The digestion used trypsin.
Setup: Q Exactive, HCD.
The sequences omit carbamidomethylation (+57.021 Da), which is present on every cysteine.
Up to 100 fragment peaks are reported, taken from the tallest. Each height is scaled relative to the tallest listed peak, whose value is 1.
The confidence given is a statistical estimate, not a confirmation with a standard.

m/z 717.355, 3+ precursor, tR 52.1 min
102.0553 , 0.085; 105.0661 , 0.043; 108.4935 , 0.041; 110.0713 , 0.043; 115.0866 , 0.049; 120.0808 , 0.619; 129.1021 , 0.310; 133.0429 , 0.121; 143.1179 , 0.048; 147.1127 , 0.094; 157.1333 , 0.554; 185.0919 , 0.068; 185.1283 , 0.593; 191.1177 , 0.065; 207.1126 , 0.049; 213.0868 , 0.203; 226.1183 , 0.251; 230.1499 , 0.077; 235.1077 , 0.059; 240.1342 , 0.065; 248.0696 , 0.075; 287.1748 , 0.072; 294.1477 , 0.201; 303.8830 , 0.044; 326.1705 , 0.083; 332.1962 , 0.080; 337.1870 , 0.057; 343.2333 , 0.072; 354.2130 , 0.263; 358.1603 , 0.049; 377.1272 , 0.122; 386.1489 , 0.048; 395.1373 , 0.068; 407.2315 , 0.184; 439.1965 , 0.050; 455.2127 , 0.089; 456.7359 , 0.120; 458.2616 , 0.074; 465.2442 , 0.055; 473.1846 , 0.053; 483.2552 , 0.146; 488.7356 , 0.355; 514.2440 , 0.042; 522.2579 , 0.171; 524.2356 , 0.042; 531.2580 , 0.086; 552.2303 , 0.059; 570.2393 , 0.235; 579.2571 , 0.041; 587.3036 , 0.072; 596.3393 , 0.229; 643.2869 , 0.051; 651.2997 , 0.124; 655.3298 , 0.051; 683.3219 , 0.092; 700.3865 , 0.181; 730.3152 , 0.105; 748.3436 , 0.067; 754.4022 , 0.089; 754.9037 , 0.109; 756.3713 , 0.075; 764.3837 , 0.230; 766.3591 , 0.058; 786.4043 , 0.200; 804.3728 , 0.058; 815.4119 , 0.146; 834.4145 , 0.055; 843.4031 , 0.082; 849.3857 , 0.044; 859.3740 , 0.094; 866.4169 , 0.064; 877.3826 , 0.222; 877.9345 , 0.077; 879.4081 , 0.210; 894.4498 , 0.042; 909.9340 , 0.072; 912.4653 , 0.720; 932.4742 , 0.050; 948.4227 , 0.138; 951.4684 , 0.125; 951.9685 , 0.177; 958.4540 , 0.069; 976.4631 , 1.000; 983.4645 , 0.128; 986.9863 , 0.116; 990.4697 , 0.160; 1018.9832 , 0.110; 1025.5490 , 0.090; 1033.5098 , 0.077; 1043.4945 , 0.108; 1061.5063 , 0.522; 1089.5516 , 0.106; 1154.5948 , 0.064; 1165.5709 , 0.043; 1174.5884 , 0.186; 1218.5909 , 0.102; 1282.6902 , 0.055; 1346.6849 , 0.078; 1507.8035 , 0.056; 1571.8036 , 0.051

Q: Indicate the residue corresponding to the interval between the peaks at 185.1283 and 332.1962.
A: Gap of 147.0679 observed, consistent with residue mass 147.0684 for phenylalanine (F).

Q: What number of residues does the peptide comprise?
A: Residue count: 18.

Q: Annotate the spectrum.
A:
y1 +K: 147.1127
y2 +M[+15.9949]: 294.1477
y3 +L: 407.2315
y4 +D: 522.2579
y5 +E: 651.2997
y6 +L: 764.3837
y7 +D: 879.4081
y8 +P: 976.4631
y8^2: 488.7356
y9 +L: 1089.5516
y10 +E: 1218.5909
y11 +K: 1346.6849
y13 +PQ: 1571.8036
y13^2: 786.4043
y14^2 +C: 866.4169
y15^2 +S: 909.9340
y16^2 +F: 983.4645
y17^2 +A: 1018.9832
b2 +IA: 185.1283
b3 +F: 332.1962
b5 +SC: 579.2571
b7 +PQ: 804.3728
b9 +KE: 1061.5063
b9^2: 531.2580
b10 +L: 1174.5884
y1-H2O: 129.1021
y2-CH4SO: 230.1499
y3-CH4SO: 343.2333
y4-CH4SO: 458.2616
y5-CH4SO: 587.3036
y6-CH4SO: 700.3865
y7-CH4SO: 815.4119
y8-CH4SO: 912.4653
y8-H2O: 958.4540
y8-CH4SO^2: 456.7359
y9-CH4SO: 1025.5490
y10-CH4SO: 1154.5948
y11-CH4SO: 1282.6902
y13-CH4SO: 1507.8035
y13-CH4SO^2: 754.4022
y14-CH4SO^2: 834.4145
y15-CH4SO^2: 877.9345
y16-CH4SO^2: 951.4684
y17-CH4SO^2: 986.9863
b9-H2O: 1043.4945
a2: 157.1333
a9: 1033.5098
int PD-CO: 185.0919
int FS-CO: 207.1126
int PD: 213.0868
int PQ: 226.1183
int FS: 235.1077
int SC: 248.0696
int LPD: 326.1705
int PQK: 354.2130
int DLE: 358.1603
int FSC-H2O: 377.1272
int CPQ: 386.1489
int FSC: 395.1373
int ELPD: 455.2127
int DLED: 473.1846
int PQKE: 483.2552
int CPQK: 514.2440
int PDLED: 570.2393
int PQKEL: 596.3393
int PDLEDL: 683.3219
immonium E: 102.0553
immonium F: 120.0808
immonium C(cam): 133.0429
y13-CH4SO^2 M+1: 754.9037
y16-CH4SO^2 M+1: 951.9685

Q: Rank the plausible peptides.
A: IAFSCPQKELPDLEDLM[+15.9949]K
Probability: 0.99
Next best: n/a

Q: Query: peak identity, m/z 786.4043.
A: The signal at m/z 786.4043 is annotated y13^2: the last 13 residues (PQKELPDLEDLMK), charge 2+.

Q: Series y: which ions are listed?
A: y1, y2, y3, y4, y5, y6, y7, y8, y9, y10, y11, y13, y14, y15, y16 and y17.

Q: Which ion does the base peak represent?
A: The ion y8 accounts for m/z 976.4631: the last 8 residues (PDLEDLMK), charge 1+.